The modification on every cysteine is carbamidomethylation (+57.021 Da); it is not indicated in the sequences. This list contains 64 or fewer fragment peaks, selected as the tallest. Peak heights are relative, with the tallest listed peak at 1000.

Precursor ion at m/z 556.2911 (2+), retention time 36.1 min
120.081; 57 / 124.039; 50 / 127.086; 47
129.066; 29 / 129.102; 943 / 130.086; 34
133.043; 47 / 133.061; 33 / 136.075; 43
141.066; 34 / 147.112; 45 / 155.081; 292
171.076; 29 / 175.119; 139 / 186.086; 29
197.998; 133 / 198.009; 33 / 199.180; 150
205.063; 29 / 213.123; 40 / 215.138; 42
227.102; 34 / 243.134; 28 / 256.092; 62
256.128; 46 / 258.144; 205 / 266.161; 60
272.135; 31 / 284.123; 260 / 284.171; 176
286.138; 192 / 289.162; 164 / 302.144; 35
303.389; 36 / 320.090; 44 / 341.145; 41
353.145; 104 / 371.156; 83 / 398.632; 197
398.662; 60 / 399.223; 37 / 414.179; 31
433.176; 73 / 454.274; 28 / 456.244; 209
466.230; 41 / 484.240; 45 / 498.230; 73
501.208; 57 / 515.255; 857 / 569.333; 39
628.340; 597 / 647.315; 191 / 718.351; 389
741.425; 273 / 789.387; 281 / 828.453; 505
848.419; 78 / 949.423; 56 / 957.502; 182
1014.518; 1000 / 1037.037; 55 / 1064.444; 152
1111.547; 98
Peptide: PGESILPENR (99%)
Mods: none
Formula: C47H78N14O17
Monoisotopic mass: 1110.5669 Da
Cleavages seen: 8 of 9
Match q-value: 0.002
Precursor neutral mass: 1110.568 Da
Order taken from the database: P7-E8
Assigned peaks: {"175.119": "y1", "289.162": "y2", "515.255": "y4", "628.340": "y5", "741.425": "y6", "828.453": "y7", "957.502": "y8", "1014.518": "y9", "155.081": "b2", "284.123": "b3", "371.156": "b4", "484.240": "b5", "272.135": "y2-17", "498.230": "y4-17", "353.145": "b4-18", "466.230": "b5-18", "127.086": "a2", "256.128": "a3", "456.244": "a5", "227.102": "int PE", "341.145": "int PEN"}

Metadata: This sample is of Schistosoma mansoni origin. The proteins underwent trypsin digestion. Spectra were acquired on Q Exactive HF.